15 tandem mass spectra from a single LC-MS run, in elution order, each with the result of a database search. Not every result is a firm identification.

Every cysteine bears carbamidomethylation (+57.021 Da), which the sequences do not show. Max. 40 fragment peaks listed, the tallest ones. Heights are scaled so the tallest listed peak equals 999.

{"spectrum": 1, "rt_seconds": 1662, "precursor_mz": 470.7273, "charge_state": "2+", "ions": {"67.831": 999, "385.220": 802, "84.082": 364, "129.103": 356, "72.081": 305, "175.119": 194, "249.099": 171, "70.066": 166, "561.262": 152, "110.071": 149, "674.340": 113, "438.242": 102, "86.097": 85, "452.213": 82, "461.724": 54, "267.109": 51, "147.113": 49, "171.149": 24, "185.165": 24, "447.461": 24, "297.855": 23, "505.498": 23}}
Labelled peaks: 86.097: imm(L/I), 110.071: imm(H), 175.119: y(1), 249.099: b(2)-H2O, 267.109: b(2), 461.724: prec-H2O^2, 561.262: y(4), 674.340: y(5)
Proposed sequence: EHLEEQR
Chance of being right: 90%
PTMs: none; Calculated monoisotopic mass: 939.4410 Da; Explained intensity: 22%; Bond coverage: 3 of 6; Order taken from the database: E1-H2, E4-Q6

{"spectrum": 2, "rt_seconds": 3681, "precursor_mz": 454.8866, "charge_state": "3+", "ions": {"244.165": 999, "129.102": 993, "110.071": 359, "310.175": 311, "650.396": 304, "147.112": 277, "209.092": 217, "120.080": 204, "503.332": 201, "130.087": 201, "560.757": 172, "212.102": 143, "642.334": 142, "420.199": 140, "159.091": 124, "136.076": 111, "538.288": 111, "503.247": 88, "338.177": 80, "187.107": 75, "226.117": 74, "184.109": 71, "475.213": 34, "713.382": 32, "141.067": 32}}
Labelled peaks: 110.071: imm(H), 129.102: y(1)-H2O, 130.087: y(1)-NH3, 136.076: imm(Y), 147.112: y(1), 159.091: imm(W), 226.117: b(2)-NH3, 310.175: y(2), 338.177: y(5)^2, 503.247: y(8)^2, 538.288: y(4), 560.757: y(9)^2
Proposed sequence: NKDGSWHVEYK
Chance of being right: 99%
PTMs: none; Calculated monoisotopic mass: 1361.6364 Da; Explained intensity: 53%; Bond coverage: 6 of 10; Order taken from the database: N1-K2, G4-W6, V8-E9

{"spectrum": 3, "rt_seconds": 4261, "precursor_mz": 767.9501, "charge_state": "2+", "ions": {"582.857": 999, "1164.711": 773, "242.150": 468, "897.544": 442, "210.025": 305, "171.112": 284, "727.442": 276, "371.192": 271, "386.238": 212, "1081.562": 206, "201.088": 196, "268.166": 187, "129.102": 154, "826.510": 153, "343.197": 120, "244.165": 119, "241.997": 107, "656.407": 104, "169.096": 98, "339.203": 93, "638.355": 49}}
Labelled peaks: 129.102: y(1)-H2O, 169.096: internal PA, 171.112: b(2), 201.088: internal AE, 242.150: b(3), 268.166: internal PAV, 339.203: internal PAVA, 343.197: a(4), 371.192: b(4), 386.238: y(4), 582.857: y(13)^2, 638.355: b(7), 656.407: y(7), 727.442: y(8), 826.510: y(9), 897.544: y(10), 1164.711: y(13)
Proposed sequence: VAAEPAVAVAAAKPAAK
Chance of being right: 99%
PTMs: none; Calculated monoisotopic mass: 1533.8879 Da; Explained intensity: 87%; Bond coverage: 8 of 16; Order taken from the database: V1-A2, P5-V7, A11-K13, P14-K17

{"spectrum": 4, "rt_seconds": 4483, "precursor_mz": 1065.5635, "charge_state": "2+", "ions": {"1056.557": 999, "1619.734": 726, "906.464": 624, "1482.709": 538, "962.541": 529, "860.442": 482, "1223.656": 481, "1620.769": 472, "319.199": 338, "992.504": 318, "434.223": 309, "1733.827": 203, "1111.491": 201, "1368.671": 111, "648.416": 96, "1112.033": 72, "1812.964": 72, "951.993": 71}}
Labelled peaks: 319.199: y(3), 434.223: y(4), 648.416: b(6), 860.442: y(9), 906.464: b(17)^2, 992.504: b(19)^2, 1056.557: prec-H2O^2, 1482.709: y(14)
Proposed sequence: KVAVLHDKDTYGQGLADATK
Chance of being right: 90%
PTMs: none; Calculated monoisotopic mass: 2129.1117 Da; Explained intensity: 56%; Bond coverage: 5 of 19; Order taken from the database: K1-H6, D7-Y11, G12-A16, A18-T19

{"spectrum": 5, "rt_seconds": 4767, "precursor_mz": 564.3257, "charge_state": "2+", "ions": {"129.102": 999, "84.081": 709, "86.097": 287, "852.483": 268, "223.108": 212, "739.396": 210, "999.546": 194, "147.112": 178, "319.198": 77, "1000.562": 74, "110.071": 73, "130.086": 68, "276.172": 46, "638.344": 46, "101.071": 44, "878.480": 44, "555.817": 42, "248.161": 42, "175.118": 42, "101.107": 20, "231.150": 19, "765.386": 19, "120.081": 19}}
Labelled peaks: 84.081: imm(K-NH3), 86.097: imm(L/I), 101.107: a(1), 120.081: imm(F), 129.102: y(1)-H2O, 130.086: y(1)-NH3, 147.112: y(1), 248.161: y(2), 276.172: b(2), 319.198: y(3), 555.817: prec-NH3^2, 638.344: y(6), 739.396: y(7), 852.483: y(8), 999.546: y(9)
Proposed sequence: KFITGYVATK
Chance of being right: 99%
PTMs: none; Calculated monoisotopic mass: 1126.6386 Da; Explained intensity: 86%; Bond coverage: 7 of 9; Order taken from the database: G5-V7

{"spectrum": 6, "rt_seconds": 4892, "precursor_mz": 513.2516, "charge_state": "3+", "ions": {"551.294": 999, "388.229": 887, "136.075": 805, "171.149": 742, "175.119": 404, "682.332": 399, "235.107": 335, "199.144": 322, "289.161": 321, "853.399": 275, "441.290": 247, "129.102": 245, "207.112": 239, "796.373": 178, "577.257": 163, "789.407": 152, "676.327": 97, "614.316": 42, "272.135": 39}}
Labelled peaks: 136.075: imm(Y), 171.149: a(2), 175.119: y(1), 199.144: b(2), 272.135: y(2)-NH3, 289.161: y(2), 388.229: y(3), 551.294: y(4), 614.316: b(6), 682.332: y(5), 796.373: y(6), 853.399: y(7)
Proposed sequence: VVETANAGNMYVNR
Chance of being right: 99%
PTMs: none; Calculated monoisotopic mass: 1536.7355 Da; Explained intensity: 79%; Bond coverage: 9 of 13; Order taken from the database: E3-N6

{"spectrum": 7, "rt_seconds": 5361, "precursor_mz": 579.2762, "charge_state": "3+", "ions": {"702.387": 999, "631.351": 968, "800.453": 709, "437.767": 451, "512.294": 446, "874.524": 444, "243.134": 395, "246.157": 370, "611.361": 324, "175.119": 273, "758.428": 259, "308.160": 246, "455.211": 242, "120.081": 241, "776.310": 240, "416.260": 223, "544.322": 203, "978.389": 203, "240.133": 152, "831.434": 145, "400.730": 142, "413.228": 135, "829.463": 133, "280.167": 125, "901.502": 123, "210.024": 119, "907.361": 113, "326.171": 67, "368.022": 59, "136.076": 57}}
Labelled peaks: 120.081: imm(F), 175.119: y(1), 413.228: y(3), 512.294: y(4), 611.361: y(5), 758.428: y(6), 776.310: b(8), 829.463: y(7), 907.361: b(9), 978.389: b(10)
Proposed sequence: RSSDGEGSMAFVVTHR
Chance of being right: 90%
PTMs: none; Calculated monoisotopic mass: 1734.8108 Da; Explained intensity: 28%; Bond coverage: 7 of 15; Order taken from the database: R1-S8, T14-H15

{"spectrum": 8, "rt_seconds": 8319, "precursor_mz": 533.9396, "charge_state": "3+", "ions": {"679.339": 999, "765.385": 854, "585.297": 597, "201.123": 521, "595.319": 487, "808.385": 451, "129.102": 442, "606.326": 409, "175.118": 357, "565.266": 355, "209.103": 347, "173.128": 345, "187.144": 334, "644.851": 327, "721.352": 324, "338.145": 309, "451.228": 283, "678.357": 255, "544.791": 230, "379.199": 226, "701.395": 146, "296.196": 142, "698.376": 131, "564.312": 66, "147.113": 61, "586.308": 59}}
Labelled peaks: 129.102: y(1)-H2O, 147.113: y(1), 209.103: b(2), 338.145: b(3), 379.199: y(3), 451.228: b(4), 564.312: b(5), 606.326: y(6), 679.339: b(6), 721.352: y(7), 808.385: y(8)
Proposed sequence: AHELIDISDGAVTMK
Chance of being right: 99%
PTMs: none; Calculated monoisotopic mass: 1598.7974 Da; Explained intensity: 43%; Bond coverage: 10 of 14; Order taken from the database: A1-H2, G10-V12, T13-M14

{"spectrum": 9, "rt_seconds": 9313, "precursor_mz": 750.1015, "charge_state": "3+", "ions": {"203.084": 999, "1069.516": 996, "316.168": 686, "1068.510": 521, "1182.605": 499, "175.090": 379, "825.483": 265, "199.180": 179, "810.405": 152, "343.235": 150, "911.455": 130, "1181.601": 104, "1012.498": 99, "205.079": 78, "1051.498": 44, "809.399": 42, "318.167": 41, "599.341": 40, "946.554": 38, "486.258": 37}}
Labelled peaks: 343.235: y(3), 486.258: b(4), 599.341: b(5), 825.483: y(14)^2, 946.554: y(16)^2
Proposed sequence: DLKEIPENIKQDLQIKPVK
Chance of being right: 60%
Other candidates: another sequence or form [40%]

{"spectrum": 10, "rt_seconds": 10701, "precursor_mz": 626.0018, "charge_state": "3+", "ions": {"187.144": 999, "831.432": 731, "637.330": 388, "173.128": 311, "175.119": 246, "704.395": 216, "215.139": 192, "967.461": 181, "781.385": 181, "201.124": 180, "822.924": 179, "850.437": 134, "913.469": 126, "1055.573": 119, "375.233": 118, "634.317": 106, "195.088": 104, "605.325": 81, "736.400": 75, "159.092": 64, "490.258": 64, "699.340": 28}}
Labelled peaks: 173.128: internal TV-CO, 175.119: y(1), 187.144: a(2), 201.124: internal TV, 215.139: b(2), 375.233: y(3), 490.258: y(4), 637.330: y(5), 736.400: y(6), 822.924: y(14)-NH3^2, 831.432: y(14)^2, 850.437: y(7), 913.469: b(8)
Proposed sequence: TIADRVEQLNVFDTVR
Chance of being right: 99%
PTMs: none; Calculated monoisotopic mass: 1874.9850 Da; Explained intensity: 78%; Bond coverage: 8 of 15; Order taken from the database: T1-I2, A3-Q8, T14-V15

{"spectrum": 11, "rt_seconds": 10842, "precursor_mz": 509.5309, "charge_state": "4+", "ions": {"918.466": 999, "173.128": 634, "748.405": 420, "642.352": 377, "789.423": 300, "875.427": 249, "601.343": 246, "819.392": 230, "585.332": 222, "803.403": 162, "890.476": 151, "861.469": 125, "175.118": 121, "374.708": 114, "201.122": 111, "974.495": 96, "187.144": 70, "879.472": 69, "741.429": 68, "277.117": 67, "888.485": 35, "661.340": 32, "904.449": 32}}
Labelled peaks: 173.128: a(2), 175.118: y(1), 201.122: b(2), 374.708: y(6)^2, 601.343: y(5), 748.405: y(6), 861.469: y(14)^2
Proposed sequence: SIIRFEDVDVIFSNKPR
Chance of being right: 90%
PTMs: none; Calculated monoisotopic mass: 2034.0898 Da; Explained intensity: 36%; Bond coverage: 5 of 16; Order taken from the database: S1-I2, R4-I11, S13-P16

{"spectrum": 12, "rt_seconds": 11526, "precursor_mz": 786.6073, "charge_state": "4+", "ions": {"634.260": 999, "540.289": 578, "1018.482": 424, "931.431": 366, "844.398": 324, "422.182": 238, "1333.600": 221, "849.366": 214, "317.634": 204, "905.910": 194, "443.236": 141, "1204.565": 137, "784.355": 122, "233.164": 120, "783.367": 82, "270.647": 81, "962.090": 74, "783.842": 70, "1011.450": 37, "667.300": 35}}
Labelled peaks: 233.164: a(2), 317.634: y(5)^2, 422.182: y(3), 634.260: y(5), 667.300: b(10)^2, 783.842: y(13)^2, 844.398: y(7), 849.366: y(14)^2, 905.910: y(15)^2, 931.431: y(8), 1018.482: b(8), 1204.565: b(9), 1333.600: b(10)
Proposed sequence: IFDDRELEWELMDDNYKSPIPDSCR
Chance of being right: 90%
PTMs: only the fixed ones; Calculated monoisotopic mass: 3142.4012 Da; Explained intensity: 76%; Bond coverage: 9 of 24; Order taken from the database: I1-E8, D13-K17, P19-I20, P21-D22, S23-R25

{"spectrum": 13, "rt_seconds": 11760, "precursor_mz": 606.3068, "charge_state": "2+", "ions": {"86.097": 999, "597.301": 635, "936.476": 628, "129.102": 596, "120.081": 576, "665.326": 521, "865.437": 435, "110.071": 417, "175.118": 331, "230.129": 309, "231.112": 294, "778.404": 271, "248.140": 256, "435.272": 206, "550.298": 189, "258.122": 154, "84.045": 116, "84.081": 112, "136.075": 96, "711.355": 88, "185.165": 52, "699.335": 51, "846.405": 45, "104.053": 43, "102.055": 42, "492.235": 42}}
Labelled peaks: 84.045: imm(Q-NH3), 86.097: imm(L/I), 120.081: imm(F), 175.118: y(1), 248.140: a(2), 258.122: b(2)-H2O, 435.272: y(3), 550.298: y(4), 597.301: prec-H2O^2, 665.326: y(5), 778.404: y(6), 865.437: y(7), 936.476: y(8)
Proposed sequence: QFASLDDFLR
Chance of being right: 99%
PTMs: none; Calculated monoisotopic mass: 1210.5982 Da; Explained intensity: 71%; Bond coverage: 7 of 9; Order taken from the database: Q1-F2, F8-L9

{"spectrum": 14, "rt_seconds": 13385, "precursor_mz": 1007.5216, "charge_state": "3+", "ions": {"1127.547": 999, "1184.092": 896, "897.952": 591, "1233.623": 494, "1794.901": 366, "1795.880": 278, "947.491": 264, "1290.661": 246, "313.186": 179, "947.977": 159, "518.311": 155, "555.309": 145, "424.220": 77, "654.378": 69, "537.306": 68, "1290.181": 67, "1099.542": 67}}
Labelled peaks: 313.186: internal LAQ, 424.220: b(4)-H2O, 518.311: y(4), 537.306: b(5)-H2O, 555.309: b(5), 654.378: b(6), 897.952: y(15)^2, 947.491: y(16)^2, 1127.547: y(20)^2, 1184.092: y(21)^2, 1233.623: y(22)^2, 1290.181: y(23)^2, 1794.901: y(15)
Proposed sequence: ELAQLVLGSTDVPYGDKVFHFGEPFVR
Chance of being right: 90%
PTMs: none; Calculated monoisotopic mass: 3019.5444 Da; Explained intensity: 85%; Bond coverage: 7 of 26; Order taken from the database: E1-Q4, G8-D11, P13-E23, P24-R27

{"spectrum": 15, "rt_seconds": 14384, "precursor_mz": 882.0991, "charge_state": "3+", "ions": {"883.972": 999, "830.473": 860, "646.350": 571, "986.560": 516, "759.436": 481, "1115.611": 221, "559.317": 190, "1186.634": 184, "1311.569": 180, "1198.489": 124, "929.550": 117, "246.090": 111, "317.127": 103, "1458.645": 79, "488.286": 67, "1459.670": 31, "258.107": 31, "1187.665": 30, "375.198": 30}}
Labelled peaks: 246.090: b(2), 258.107: internal AEG, 317.127: b(3), 375.198: y(3), 488.286: y(4), 559.317: y(5), 646.350: y(6), 759.436: y(7), 830.473: y(8), 929.550: y(9), 986.560: y(10), 1115.611: y(11), 1186.634: y(12), 1198.489: b(10), 1311.569: b(11), 1458.645: b(12)
Proposed sequence: MNAFNYRDGELFAEGVALSAIAER
Chance of being right: 99%
PTMs: none; Calculated monoisotopic mass: 2643.2751 Da; Explained intensity: 78%; Bond coverage: 14 of 23; Order taken from the database: M1-N2, F4-E10, A22-R24

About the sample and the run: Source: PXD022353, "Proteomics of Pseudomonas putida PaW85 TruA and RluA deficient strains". The biological material was derived from Pseudomonas putida KT2440. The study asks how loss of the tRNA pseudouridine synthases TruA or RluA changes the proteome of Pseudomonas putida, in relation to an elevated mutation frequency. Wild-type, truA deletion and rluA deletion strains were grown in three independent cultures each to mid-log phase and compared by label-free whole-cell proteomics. The sample: strain: PaW85 (KT2440 isogenic); material: whole cells; genotype: wild type; medium: M9 glucose + casamino acids; time: mid-log phase. The sample was digested using trypsin. Instrument used: LTQ Orbitrap XL.